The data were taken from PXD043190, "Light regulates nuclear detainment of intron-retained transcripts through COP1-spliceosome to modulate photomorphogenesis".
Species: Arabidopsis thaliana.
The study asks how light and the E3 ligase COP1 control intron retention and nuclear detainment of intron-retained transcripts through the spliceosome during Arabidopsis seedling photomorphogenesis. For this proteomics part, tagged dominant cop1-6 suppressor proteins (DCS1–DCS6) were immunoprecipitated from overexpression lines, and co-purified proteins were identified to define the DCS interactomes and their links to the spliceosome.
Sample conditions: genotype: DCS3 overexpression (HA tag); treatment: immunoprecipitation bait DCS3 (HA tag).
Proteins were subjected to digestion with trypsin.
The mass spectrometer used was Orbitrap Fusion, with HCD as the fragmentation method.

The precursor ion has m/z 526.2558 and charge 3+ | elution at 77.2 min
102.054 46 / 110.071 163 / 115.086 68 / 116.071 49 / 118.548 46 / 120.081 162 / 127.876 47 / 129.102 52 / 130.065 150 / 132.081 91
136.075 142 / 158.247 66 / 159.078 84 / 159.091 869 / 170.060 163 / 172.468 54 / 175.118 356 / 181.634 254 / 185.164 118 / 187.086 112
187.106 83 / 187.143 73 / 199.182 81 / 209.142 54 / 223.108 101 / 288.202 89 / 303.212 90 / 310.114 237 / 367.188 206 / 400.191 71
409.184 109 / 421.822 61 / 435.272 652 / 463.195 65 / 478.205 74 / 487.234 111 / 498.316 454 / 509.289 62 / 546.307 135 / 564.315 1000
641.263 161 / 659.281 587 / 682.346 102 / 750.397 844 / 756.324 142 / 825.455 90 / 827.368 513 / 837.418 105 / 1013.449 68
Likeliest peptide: SYVHGDPAWEFIR
Certainty: confident
Modified residues: none | Molecular formula: C74H101N19O20 | Monoisotopic mass: 1575.7470 Da | Bond coverage: 8 of 12 | Residues the ladder does not order: S1-H4, G5-D6
Peak labels: 102.054 -> imm(E) | 110.071 -> imm(H) | 120.081 -> imm(F) | 136.075 -> imm(Y) | 159.091 -> imm(W) | 175.118 -> y(1) | 223.108 -> a(2) | 288.202 -> y(2) | 310.114 -> int HGD | 367.188 -> y(5)-17(2+) | 409.184 -> int VHGD | 435.272 -> y(3) | 463.195 -> int WEF | 487.234 -> b(4) | 546.307 -> y(4)-18 | 564.315 -> y(4) | 641.263 -> b(6)-18 | 659.281 -> b(6) | 750.397 -> y(5) | 756.324 -> b(7) | 827.368 -> b(8) | 1013.449 -> b(9)